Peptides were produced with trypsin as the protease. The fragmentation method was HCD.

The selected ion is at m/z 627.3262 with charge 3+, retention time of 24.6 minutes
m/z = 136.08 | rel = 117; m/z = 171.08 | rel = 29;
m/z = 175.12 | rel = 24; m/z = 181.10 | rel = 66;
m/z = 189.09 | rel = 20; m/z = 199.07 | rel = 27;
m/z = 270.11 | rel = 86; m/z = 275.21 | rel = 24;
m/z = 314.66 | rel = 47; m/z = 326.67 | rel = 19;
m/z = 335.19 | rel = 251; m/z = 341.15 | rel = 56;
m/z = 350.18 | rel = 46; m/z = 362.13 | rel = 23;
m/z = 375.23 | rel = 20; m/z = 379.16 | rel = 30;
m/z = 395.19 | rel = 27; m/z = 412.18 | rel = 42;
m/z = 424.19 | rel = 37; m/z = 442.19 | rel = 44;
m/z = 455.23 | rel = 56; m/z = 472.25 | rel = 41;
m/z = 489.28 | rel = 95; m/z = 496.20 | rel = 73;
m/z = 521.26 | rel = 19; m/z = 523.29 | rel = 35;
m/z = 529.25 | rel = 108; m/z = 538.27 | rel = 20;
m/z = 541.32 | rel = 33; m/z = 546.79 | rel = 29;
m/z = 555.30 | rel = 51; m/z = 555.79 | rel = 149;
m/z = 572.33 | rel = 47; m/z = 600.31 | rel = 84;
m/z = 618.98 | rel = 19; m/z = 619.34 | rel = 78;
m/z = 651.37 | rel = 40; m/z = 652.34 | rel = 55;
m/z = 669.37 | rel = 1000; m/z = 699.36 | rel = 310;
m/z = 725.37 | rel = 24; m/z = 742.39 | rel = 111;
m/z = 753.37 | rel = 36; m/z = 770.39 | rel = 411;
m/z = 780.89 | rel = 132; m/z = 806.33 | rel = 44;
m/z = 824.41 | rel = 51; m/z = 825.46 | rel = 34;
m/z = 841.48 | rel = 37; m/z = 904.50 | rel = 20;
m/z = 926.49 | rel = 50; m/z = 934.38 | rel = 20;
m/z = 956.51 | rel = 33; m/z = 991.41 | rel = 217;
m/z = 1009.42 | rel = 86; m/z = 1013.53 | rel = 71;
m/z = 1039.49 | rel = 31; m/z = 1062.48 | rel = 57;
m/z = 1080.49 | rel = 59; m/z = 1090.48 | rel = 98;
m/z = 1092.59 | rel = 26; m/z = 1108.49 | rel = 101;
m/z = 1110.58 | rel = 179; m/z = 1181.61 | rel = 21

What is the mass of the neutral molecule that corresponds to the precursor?
First m/z − 1.00728, then × 3: 1878.957 Da.

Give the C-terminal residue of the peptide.
That is lysine (K).

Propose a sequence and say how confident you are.
1) [+43.0058]-RQSNVAAPGDATPPAEKK (prob. 99%)

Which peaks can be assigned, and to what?
770.39 -> b7; 699.36 -> b6; 1110.58 -> y11; 555.79 -> y11^2; 742.39 -> a7; 529.25 -> b4; 270.11 -> int. PGD; 1013.53 -> y10; 341.15 -> int. APGD; 314.66 -> b5^2; 572.33 -> y5; 350.18 -> b6^2; 442.19 -> int. PGDAT; 651.37 -> y6-18; 841.48 -> y8; 753.37 -> b7-17; 523.29 -> int. PPAEK; 956.51 -> y9; 1039.49 -> b10; 546.79 -> y11-18^2; 395.19 -> int. PPAE; 275.21 -> y2; 1181.61 -> y12

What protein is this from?
Serine/threonine-protein phosphatase 1 regulatory subunit 10 (PPP1R10, Q96QC0), residues 245 to 262.